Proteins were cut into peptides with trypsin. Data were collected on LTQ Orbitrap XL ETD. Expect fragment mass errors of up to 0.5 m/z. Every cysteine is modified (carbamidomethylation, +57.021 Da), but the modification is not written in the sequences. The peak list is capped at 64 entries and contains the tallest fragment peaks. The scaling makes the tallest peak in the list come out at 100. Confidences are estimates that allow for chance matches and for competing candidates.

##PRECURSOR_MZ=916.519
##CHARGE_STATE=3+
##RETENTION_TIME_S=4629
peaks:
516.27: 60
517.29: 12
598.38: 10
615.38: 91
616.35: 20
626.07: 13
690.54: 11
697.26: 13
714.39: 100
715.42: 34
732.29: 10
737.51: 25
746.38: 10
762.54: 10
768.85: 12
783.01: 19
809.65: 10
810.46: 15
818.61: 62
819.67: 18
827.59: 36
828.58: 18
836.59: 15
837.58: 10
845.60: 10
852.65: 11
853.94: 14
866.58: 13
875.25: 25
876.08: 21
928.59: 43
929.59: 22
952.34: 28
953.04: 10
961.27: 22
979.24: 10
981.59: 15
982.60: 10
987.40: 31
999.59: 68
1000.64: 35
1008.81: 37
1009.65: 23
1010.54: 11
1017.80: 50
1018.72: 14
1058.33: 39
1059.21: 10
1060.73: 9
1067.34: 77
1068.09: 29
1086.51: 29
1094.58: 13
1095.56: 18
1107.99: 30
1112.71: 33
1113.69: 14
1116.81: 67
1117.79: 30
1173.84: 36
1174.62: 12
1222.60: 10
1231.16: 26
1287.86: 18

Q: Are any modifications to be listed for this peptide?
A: None.

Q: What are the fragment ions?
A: 516.27 = y4 | 615.38 = y5 | 714.39 = y6 | 827.59 = y7 | 928.59 = y8 | 999.59 = y9 | 1112.71 = y10 | 737.51 = b7 | 836.59 = b8 | 626.07 = b12^2 | 690.54 = b13^2 | 783.01 = b15^2 | 818.61 = b16^2 | 875.25 = b17^2 | 961.27 = b19^2 | 1017.80 = b20^2 | 1067.34 = b21^2 | 1116.81 = b22^2 | 1173.84 = b23^2 | 1231.16 = b24^2 | 598.38 = y5-NH3 | 810.46 = y7-NH3 | 981.59 = y9-H2O | 517.29 = y4 13C | 616.35 = y5 13C | 715.42 = y6 13C | 828.58 = y7 13C | 837.58 = b8 13C | 929.59 = y8 13C | 1000.64 = y9 13C | 1113.69 = y10 13C

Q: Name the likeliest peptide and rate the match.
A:
- SGRPLLIVAEDVEGQALATLVVNNLR (very strong)

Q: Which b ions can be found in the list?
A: b7, b8, b12, b13, b15, b16, b17, b19, b20, b21, b22, b23 and b24.

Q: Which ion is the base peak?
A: You are looking at y6 at m/z 714.39, which corresponds to the last 6 residues (VVNNLR), charge 1+.

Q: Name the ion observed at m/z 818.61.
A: The peak at m/z 818.61 belongs to b16^2, i.e. the first 16 residues (SGRPLLIVAEDVEGQA), charge 2+.

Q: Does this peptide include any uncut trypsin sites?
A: Missed sites: 0.